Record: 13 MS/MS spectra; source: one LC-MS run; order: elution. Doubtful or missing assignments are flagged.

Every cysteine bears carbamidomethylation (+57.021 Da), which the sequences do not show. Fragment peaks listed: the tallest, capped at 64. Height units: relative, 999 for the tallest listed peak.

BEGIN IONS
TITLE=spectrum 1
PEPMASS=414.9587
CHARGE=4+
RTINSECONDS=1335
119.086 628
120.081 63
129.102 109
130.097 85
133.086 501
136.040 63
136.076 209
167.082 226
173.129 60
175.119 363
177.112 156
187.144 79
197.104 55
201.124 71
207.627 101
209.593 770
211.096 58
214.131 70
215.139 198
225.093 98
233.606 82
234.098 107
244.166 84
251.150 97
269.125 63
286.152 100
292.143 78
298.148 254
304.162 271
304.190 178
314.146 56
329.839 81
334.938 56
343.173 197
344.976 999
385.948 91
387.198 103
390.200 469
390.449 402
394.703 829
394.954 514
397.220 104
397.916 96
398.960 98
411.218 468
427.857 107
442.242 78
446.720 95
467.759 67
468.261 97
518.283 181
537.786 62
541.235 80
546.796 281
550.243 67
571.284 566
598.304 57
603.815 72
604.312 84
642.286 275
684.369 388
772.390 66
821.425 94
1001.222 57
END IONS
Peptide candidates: none found

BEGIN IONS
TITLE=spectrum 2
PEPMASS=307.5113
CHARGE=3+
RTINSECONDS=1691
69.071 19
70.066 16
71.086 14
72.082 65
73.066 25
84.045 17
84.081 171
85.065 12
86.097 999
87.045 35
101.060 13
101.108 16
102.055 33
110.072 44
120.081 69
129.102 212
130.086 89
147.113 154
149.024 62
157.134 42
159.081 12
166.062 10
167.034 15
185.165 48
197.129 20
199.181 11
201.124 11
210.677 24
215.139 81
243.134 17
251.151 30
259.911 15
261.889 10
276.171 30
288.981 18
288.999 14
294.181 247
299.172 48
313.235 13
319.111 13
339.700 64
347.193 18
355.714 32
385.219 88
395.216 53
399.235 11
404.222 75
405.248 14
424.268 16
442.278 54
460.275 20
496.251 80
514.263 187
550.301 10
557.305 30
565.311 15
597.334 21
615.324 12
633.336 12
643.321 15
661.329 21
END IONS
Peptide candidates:
#1 LEIRDFK (confidence 90%)
Peak identities: {"immonium E-H2O": 84.045, "immonium K-NH3": 84.081, "immonium L/I": 86.097, "immonium K": 101.108, "immonium E": 102.055, "immonium F": 120.081, "y1-H2O": 129.102, "y1-NH3": 130.086, "y1": 147.113, "a2": 215.139, "b2": 243.134, "y2-H2O": 276.171, "y2": 294.181, "y5(2+)": 339.700, "IRD internal": 385.219, "y6-H2O(2+)": 395.216, "EIR internal": 399.235, "y6(2+)": 404.222, "EIRD internal": 514.263, "y4": 565.311}

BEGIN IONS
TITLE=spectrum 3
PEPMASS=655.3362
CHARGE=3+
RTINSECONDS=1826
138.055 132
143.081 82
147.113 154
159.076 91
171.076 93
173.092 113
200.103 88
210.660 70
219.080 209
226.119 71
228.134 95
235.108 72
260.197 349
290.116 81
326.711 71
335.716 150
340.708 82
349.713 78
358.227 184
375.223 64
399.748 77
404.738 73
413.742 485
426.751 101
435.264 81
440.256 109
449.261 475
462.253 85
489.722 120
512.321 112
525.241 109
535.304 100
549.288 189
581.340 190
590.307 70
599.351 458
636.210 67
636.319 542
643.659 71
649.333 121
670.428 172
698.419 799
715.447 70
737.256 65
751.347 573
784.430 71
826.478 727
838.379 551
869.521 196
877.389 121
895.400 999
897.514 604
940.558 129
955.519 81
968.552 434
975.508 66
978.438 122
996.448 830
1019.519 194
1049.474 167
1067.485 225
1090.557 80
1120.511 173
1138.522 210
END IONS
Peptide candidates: unknown

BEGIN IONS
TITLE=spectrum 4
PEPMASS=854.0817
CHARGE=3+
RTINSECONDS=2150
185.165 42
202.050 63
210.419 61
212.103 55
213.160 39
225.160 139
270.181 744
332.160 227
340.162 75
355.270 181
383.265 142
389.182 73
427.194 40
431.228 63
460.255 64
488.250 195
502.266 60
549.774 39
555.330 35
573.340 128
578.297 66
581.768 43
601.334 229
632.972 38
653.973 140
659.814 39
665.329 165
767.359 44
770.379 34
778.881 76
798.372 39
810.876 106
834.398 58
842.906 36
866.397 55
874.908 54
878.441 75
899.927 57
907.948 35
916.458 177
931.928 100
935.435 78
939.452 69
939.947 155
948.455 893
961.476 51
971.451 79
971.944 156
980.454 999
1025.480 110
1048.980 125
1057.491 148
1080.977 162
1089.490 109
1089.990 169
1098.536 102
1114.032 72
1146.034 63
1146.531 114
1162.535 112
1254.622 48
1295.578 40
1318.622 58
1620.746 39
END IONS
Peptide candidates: no peptide assigned

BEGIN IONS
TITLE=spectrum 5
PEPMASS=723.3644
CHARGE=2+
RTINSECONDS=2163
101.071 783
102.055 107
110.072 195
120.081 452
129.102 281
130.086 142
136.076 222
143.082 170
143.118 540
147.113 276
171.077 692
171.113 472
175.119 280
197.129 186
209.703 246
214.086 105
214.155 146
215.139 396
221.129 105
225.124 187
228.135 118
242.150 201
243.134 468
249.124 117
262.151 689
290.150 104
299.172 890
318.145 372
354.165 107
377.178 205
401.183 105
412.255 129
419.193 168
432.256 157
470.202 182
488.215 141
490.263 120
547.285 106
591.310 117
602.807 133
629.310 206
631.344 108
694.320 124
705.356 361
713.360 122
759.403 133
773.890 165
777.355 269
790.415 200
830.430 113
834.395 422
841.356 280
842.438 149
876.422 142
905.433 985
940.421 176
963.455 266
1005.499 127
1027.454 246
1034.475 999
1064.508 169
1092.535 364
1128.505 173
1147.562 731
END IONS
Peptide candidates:
#1 LGAIADAFLM[+15.9949]HDR (confidence 85%)
#2 anything else (confidence 15%)
Peak identities: {"immonium H": 110.072, "immonium F": 120.081, "a2": 143.118, "b2": 171.113, "y1": 175.119, "a3": 214.155, "b3": 242.150, "y11-H2O(2+)": 629.310, "b8": 759.403, "y6": 834.395, "y7": 905.433}

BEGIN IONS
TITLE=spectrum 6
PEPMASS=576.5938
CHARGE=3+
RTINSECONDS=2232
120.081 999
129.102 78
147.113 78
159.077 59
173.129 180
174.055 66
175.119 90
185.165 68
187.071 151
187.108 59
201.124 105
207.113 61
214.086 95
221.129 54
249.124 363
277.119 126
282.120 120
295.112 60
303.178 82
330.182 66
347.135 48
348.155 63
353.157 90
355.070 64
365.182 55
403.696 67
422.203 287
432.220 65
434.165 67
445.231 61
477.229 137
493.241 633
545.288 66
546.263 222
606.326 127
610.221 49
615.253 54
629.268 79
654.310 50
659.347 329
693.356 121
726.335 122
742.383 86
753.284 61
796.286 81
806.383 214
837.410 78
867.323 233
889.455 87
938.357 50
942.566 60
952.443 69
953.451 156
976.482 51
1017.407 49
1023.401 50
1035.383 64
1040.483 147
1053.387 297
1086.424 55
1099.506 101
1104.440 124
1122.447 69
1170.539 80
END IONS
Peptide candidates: no peptide assigned

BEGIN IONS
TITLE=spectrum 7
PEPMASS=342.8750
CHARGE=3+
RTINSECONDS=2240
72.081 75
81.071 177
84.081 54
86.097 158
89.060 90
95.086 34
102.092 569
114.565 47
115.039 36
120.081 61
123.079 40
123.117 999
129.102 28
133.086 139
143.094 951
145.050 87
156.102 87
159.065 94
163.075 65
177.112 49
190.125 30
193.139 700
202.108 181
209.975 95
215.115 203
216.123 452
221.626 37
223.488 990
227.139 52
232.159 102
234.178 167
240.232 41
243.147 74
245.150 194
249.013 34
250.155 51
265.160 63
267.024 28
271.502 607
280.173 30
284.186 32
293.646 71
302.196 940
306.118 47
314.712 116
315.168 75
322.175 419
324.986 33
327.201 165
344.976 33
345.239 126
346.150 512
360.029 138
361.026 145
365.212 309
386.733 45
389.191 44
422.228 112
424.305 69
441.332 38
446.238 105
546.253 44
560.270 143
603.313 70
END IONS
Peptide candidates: no peptide assigned

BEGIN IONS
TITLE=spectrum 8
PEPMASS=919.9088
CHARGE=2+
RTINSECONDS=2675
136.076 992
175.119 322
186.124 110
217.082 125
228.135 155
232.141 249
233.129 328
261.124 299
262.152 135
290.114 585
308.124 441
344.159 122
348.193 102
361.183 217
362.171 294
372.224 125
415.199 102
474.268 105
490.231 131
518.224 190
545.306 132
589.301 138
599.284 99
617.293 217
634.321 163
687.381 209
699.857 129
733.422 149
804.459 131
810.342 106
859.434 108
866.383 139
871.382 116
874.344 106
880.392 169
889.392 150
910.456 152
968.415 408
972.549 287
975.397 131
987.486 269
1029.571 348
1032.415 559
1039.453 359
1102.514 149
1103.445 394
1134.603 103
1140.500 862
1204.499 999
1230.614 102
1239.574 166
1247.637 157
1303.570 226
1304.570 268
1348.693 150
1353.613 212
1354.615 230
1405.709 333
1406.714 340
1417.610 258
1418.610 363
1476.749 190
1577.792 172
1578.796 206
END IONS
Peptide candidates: no reliable match
Some peaks fit a peptide that may have been co-isolated: GSYLNVTAGTMEEM[+15.9949]YR, 2+, precursor 919.41. Ions: y1 175.119, b3 308.124, b6 634.321, y6 874.344, y7 975.397, y8 1032.415, y9 1103.445, y10 1204.499, y11 1303.570, y12 1417.610

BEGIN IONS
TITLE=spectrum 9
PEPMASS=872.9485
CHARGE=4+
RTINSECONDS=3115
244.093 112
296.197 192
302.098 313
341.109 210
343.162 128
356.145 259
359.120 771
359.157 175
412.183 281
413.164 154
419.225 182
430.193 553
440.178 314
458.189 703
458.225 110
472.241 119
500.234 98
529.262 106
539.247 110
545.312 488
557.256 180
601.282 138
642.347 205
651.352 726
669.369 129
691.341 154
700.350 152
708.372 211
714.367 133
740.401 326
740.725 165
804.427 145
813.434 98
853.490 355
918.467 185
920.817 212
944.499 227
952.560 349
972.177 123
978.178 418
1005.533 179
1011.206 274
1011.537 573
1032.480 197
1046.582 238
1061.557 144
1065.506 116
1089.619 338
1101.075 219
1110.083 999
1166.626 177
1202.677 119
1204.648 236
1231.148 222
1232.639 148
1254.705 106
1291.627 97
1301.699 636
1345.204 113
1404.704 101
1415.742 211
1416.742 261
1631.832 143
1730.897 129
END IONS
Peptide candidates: unassigned

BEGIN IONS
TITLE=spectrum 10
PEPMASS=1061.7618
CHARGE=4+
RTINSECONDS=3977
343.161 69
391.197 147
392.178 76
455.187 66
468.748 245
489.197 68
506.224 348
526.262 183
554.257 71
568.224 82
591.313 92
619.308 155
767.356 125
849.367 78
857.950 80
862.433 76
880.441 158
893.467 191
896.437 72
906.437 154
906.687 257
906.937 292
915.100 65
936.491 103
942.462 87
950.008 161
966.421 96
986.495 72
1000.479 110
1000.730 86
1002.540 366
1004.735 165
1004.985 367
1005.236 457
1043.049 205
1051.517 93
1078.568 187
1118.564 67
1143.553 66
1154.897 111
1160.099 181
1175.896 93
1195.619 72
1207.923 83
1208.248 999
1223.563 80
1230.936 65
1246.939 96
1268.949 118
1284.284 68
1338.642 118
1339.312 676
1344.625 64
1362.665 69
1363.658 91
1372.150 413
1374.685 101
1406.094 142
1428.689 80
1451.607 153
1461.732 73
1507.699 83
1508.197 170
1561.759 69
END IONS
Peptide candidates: unknown
Some peaks fit a peptide that may have been co-isolated: NLYDLPPEEDAKIPTVCSSLDQALEYLDNDREFLTR, 4+, precursor 1060.77. Ions: b3 391.197, b4 506.224, b5 619.308, y7 936.491, b8 942.462

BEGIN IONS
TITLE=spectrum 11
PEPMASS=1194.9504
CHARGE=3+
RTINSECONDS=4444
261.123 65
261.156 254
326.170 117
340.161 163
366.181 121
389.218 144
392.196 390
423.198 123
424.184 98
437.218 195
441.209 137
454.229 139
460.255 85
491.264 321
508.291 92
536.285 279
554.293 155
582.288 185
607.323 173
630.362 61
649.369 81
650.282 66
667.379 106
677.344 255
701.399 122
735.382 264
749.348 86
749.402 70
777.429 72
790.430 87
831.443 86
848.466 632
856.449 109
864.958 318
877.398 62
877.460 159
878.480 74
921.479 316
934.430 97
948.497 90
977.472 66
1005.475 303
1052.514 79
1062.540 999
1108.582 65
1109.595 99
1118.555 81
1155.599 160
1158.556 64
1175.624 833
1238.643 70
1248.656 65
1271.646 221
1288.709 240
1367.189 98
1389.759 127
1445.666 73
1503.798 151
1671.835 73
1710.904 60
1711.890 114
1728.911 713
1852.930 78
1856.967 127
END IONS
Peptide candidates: not identified

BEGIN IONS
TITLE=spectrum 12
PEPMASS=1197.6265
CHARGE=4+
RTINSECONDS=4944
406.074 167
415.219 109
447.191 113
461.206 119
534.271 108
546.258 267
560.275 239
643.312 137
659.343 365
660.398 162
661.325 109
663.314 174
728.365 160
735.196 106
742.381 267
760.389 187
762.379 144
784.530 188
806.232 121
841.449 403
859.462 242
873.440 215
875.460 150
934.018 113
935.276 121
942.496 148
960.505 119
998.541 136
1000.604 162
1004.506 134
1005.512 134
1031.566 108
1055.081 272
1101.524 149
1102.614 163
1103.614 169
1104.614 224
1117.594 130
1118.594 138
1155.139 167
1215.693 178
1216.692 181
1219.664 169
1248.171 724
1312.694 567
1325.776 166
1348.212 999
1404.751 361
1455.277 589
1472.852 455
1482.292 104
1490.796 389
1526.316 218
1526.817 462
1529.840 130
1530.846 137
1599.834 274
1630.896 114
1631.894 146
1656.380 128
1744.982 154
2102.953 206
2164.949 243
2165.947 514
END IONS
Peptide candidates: none found

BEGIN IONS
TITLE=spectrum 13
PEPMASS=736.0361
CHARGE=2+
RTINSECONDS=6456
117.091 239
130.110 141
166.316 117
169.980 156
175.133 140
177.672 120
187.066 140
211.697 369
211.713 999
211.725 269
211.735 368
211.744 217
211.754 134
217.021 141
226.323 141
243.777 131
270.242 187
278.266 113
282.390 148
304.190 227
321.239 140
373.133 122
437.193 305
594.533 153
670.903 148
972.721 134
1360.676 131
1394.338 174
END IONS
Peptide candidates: unassigned

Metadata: organism=Cupriavidus necator H16. The peptides come from proteins digested with trypsin. Instrument: Q Exactive HF, HCD.